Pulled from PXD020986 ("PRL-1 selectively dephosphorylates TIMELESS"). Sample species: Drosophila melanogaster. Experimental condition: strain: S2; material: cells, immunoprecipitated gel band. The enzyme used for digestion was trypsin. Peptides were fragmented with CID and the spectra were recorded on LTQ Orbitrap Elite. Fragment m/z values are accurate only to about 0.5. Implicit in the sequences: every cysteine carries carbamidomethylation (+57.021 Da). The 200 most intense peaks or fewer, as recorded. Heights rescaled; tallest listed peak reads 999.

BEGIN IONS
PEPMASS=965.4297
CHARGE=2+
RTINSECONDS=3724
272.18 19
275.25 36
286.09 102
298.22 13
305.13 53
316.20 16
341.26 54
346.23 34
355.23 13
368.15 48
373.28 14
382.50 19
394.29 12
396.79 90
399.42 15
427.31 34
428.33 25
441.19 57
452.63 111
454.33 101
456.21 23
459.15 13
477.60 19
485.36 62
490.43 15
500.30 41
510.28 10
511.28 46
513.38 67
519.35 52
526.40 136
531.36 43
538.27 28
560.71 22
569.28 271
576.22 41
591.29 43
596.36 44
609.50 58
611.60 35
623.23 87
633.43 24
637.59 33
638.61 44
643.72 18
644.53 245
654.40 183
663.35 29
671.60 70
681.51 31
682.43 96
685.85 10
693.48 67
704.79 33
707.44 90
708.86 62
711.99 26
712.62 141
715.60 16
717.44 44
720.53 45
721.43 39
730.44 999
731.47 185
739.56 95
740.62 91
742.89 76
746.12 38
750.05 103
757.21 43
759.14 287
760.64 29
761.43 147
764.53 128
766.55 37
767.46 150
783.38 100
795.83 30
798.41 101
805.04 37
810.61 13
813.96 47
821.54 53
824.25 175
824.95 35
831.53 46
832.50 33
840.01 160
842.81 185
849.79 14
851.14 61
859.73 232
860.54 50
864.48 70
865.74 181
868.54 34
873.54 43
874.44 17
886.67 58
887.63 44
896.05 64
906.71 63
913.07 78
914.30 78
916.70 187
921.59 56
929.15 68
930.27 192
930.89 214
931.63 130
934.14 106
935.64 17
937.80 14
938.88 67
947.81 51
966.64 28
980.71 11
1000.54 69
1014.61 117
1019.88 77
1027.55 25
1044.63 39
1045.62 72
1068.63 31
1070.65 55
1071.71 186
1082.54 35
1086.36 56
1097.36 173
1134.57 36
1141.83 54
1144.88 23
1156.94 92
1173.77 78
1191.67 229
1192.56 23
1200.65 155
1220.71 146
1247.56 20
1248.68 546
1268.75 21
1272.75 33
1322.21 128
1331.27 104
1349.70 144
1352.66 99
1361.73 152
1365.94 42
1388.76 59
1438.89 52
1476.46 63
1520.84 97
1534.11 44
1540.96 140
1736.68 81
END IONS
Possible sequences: {"(-17.03)-QGDIGDIGFQGEPGWDGAK": "confident"}
PTMs: cyclisation to pyroglutamate on the N-terminus; Formula: C85H120N22O30; Precursor error: -4.8 ppm; Cleavages seen: 12 of 18; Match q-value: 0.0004; From protein: Viking, isoform A (vkg, Q9VMV5); Protein's organism: Drosophila melanogaster; Measured neutral mass: 1928.845 Da
Annotated peaks:
* 275.25 = y3
* 454.33 = b5
* 569.28 = b6
* 596.36 = y11 2+
* 633.43 = y6
* 654.40 = a7
* 682.43 = b7
* 730.44 = y7
* 731.47 = y7 isotope
* 739.56 = b8
* 767.46 = y15 2+
* 824.25 = y16 2+
* 868.54 = b9-H2O
* 1014.61 = b10
* 1027.55 = y10-NH3
* 1044.63 = y10
* 1071.71 = b11
* 1191.67 = y11
* 1192.56 = y11 isotope
* 1200.65 = b12
* 1248.68 = y12
* 1361.73 = y13